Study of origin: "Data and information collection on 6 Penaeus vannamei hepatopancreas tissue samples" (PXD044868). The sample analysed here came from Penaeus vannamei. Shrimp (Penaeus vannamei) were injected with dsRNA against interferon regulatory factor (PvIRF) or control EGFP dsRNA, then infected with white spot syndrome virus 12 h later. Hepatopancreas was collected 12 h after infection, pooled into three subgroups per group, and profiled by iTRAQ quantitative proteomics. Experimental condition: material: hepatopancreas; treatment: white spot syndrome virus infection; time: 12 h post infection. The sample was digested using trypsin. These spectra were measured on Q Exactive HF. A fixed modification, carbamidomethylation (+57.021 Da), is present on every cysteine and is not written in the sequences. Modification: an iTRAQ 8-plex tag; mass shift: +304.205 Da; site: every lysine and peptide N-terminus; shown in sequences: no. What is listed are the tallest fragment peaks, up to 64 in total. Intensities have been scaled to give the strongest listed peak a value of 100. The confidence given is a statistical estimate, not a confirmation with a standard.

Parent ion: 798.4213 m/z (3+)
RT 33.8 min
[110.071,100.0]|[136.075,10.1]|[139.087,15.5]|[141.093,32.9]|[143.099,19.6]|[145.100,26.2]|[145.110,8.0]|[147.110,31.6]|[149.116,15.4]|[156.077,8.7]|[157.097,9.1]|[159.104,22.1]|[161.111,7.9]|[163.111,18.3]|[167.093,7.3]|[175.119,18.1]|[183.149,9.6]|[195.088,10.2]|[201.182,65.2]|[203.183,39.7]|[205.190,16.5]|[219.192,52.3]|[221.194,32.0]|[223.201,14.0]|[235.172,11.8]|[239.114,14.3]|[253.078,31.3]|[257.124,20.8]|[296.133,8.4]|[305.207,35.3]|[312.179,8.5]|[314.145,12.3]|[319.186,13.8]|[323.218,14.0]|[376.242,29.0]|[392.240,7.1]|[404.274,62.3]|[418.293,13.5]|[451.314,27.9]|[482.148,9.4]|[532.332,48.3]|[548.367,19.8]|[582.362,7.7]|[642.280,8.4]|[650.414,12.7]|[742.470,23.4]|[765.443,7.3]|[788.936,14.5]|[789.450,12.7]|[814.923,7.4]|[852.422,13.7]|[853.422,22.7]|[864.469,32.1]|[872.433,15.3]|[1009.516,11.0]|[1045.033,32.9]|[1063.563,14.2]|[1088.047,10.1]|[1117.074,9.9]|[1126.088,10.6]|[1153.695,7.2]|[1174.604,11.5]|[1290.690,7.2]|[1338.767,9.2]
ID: ATGSLPRPWNEDDAQK - fairly confident
Elemental formula: C90[13C]14H165N29[15N]2O33
Precursor error: -7.3 ppm
Intensity explained: 6%
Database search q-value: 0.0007
Taxon: Penaeus vannamei
Neutral mass: 2392.242 Da
Interpreted peaks: 451.31 is y1, 650.41 is y3, 765.44 is y4, 1009.52 is y6, 814.92 is b12^2, 872.43 is b13^2